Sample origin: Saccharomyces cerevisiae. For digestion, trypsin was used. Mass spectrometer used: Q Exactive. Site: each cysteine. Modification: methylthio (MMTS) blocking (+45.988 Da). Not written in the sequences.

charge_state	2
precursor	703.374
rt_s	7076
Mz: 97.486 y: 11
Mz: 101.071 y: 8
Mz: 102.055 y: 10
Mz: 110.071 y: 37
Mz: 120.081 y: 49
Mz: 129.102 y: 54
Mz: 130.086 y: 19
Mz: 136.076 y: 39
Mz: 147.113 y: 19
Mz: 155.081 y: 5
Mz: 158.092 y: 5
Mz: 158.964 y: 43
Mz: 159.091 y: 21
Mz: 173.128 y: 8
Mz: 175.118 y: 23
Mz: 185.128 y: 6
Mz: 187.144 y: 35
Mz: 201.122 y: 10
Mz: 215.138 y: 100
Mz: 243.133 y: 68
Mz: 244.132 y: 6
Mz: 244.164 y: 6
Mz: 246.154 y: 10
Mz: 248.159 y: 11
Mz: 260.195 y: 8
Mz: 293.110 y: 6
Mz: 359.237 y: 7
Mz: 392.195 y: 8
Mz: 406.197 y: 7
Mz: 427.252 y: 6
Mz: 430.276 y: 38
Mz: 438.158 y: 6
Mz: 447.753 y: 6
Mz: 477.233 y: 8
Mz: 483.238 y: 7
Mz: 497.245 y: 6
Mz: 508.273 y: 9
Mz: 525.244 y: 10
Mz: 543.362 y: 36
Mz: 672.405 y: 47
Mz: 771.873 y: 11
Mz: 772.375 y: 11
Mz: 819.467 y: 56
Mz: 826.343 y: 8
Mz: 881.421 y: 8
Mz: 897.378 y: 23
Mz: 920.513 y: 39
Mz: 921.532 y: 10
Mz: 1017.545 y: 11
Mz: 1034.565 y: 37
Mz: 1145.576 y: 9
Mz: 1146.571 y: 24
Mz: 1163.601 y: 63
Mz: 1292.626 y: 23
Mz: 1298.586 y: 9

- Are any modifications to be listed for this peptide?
  None to report.

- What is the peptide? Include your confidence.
  IEENTFEIALAR, 0.90

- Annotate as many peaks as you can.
  102.055 [Imm-E], 120.081 [Imm-F], 158.092 [y1-NH3], 175.118 [y1], 185.128 [internal IA], 215.138 [a2], 243.133 [b2], 246.154 [y2], 359.237 [y3], 427.252 [internal EIAL], 430.276 [y4], 543.362 [y5], 672.405 [y6], 819.467 [y7], 920.513 [y8], 1017.545 [y9-NH3], 1034.565 [y9], 1145.576 [y10-H2O], 1146.571 [y10-NH3], 1163.601 [y10], 1292.626 [y11]